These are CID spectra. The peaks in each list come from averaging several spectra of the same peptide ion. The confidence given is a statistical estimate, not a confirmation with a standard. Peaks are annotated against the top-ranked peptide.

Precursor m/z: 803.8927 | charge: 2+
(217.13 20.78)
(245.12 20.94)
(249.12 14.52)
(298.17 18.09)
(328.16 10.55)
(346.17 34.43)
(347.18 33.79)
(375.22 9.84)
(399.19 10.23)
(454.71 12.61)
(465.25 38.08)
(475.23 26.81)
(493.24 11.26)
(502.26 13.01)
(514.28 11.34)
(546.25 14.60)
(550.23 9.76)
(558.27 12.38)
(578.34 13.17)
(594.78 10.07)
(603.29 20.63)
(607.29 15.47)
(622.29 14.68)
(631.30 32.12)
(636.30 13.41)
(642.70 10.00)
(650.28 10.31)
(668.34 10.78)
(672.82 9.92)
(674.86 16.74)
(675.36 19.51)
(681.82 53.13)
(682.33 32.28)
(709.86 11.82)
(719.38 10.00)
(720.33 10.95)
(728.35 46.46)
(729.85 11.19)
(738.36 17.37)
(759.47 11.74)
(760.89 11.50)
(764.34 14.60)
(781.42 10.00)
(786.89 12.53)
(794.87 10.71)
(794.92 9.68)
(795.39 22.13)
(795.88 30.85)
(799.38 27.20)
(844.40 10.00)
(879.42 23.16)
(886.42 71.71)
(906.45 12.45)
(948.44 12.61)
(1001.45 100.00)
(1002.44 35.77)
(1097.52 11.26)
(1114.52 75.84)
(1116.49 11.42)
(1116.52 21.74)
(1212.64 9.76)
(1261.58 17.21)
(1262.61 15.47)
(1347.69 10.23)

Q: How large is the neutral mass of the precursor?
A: The expression (m/z − 1.00728) × 2 evaluates to 1605.771 Da.

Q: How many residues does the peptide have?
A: 14 residues.

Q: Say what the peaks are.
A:
ion	m/z
a2	217.13
b2	245.12
int TF	249.12
b3-H2O	328.16
b3	346.17
y3	375.22
a4	465.25
b4-H2O	475.23
b4	493.24
y11-H2O++	622.29
y11++	631.30
y12-H2O++	672.82
y12++	681.82
y12++ 13C	682.33
y6	728.35
y13-NH3++	729.85
y13++	738.36
prec-H2O++	794.87
prec-NH3++	795.39
y7	799.38
b8	879.42
y8	886.42
b9-H2O	948.44
y9	1001.45
y9 13C	1002.44
y10-NH3	1097.52
y10	1114.52
y11	1261.58

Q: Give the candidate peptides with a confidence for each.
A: MLTFLDSASEHDLK (confidence 0.99)

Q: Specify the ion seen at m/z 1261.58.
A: Ion: y11. m/z: 1261.58. Corresponds to the last 11 residues (FLDSASEHDLK), charge 1+.